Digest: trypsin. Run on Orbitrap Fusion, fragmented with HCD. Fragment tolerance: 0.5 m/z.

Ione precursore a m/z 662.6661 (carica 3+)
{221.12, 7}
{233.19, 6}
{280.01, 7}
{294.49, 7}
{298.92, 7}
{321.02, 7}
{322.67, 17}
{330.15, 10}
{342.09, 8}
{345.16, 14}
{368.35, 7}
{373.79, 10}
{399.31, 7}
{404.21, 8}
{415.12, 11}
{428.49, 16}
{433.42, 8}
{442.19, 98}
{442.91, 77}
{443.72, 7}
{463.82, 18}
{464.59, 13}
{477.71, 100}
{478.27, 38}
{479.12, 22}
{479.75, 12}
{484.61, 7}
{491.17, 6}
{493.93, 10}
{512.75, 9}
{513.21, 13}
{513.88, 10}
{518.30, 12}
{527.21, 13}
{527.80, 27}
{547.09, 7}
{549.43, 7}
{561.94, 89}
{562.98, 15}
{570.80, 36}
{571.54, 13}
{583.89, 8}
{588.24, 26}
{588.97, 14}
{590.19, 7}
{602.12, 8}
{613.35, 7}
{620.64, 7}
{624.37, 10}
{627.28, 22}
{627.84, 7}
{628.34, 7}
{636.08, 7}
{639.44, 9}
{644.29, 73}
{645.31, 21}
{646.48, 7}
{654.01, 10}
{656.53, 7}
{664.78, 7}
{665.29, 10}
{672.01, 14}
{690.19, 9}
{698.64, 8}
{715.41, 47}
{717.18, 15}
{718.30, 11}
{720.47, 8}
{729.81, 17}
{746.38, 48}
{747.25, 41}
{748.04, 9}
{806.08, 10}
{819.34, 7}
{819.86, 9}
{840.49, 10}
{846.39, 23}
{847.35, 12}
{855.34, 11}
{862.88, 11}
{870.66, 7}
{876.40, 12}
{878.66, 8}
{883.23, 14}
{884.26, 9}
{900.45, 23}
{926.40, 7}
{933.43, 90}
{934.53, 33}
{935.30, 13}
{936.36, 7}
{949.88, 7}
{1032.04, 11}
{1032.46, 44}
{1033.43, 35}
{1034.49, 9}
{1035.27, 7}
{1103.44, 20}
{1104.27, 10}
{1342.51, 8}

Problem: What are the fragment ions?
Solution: y3 +AVR = 345.16, y6 +PSD = 644.29, y6(2+) = 322.67, y7 +A = 715.41, y8 +M = 846.39, y9 +S = 933.43, y10 +V = 1032.46, y11 +A = 1103.44, y12(2+) +H = 620.64, b6 = 746.38, b6(2+) = 373.79, b8(2+) +HA = 477.71, b9(2+) +V = 527.21, b10(2+) +S = 570.80, b12 +MA = 1342.51, b12(2+) = 672.01, b13(2+) +P = 720.47, b9-18(2+) = 518.30, b10-18(2+) = 561.94, b7(2+) or y4-18 = 442.19, y6-17 or b11-18(2+) = 627.28, y6 13C = 645.31, y8 13C = 847.35, y9 13C = 934.53, y10 13C = 1033.43, y11 13C = 1104.27

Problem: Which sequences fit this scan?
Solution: ARELFEHAVSMAPSDAVR (very strong)

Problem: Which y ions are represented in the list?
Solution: y3, y6, y7, y8, y9, y10, y11 and y12.

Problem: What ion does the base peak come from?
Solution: m/z 477.71 is identified as b8(2+), representing the first 8 residues (ARELFEHA), charge 2+.